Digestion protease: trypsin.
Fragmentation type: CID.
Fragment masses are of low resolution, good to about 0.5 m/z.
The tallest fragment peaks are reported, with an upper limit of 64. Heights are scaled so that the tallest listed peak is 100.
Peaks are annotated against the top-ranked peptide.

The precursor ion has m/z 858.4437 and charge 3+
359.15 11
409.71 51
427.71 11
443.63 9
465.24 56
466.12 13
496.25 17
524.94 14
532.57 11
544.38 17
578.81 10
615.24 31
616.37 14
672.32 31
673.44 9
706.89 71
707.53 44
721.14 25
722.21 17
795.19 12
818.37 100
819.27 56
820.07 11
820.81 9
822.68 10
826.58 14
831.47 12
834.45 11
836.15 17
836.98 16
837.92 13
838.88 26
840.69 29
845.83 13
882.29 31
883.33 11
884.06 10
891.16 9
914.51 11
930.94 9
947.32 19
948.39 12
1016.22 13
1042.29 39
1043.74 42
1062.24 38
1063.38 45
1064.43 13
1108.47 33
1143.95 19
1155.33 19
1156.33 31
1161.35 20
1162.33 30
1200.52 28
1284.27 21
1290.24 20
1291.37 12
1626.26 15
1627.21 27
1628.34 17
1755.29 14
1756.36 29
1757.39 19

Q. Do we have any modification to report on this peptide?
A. Yes. What should be reported: a TMT 6/10/11-plex tag on the N-terminus and carbamidomethylation on C7.

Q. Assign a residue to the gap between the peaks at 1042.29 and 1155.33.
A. That is a gap of 113.04, so it matches leucine or isoleucine (L/I) (residue mass 113.08).

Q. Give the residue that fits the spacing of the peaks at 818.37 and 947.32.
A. The distance between the peaks is 128.95, which fits the residue mass of glutamate (E), 129.04.

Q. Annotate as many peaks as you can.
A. 359.15 = y3, 409.71 = y7^2, 496.25 = y4, 615.24 = b3, 616.37 = b3 isotope, 672.32 = b4, 673.44 = b4 isotope, 706.89 = b10^2, 721.14 = y6, 818.37 = y7, 819.27 = y7 isotope, 882.29 = b6, 883.33 = b6 isotope, 947.32 = y8, 948.39 = y8 isotope, 1042.29 = b7, 1062.24 = y9, 1108.47 = y19^2, 1143.95 = b18^2, 1155.33 = b8, 1161.35 = y10, 1200.52 = b19^2

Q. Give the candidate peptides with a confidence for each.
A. {"(+229.16)-QWAGPLC(+57.02)LQEVDEPPQHALR": "99%"}

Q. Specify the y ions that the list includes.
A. y3, y4, y6, y7, y8, y9, y10 and y19.